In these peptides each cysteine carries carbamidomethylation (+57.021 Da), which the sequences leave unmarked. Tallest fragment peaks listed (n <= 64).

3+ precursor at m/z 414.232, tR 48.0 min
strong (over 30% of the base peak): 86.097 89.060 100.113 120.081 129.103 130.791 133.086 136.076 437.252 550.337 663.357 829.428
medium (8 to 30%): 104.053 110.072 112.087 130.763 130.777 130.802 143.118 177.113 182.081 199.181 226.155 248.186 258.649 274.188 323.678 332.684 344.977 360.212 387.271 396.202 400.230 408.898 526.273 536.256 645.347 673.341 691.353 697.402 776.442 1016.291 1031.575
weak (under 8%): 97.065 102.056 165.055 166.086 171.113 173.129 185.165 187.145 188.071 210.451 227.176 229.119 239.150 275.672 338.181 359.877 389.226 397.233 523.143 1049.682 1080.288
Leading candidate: RKDGSFIVRY, 99%
Chemical formula: C56H89N17O15
Calculated monoisotopic mass: 1239.6724 Da
Intensity explained: 44%
Cleavages seen: 6 of 9
Species: Homo sapiens
Measured neutral mass: 1239.674 Da
Residues whose order the peaks leave open: R1-D3, G4-S5
Annotation: 86.10 Imm-L/I; 437.25 y3; 663.36 a6; 120.08 Imm-F; 550.34 y4; 136.08 Imm-Y; 526.27 b5-H2O; 691.35 b6; 697.40 y5; 673.34 b6-H2O; 182.08 y1; 112.09 Imm-R-NH3; 400.23 b3; 275.67 y4^2; 338.18 y2

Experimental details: Sample species: Homo sapiens. Conditions of this sample: strain: Fibro-iPSC; material: cells; treatment: interferon gamma; dose: 40 ng/mL; time: 72 hours; extract: MHC class I immunoprecipitation (W6/32). Protease digestion: not performed. Data were collected on Q Exactive HF.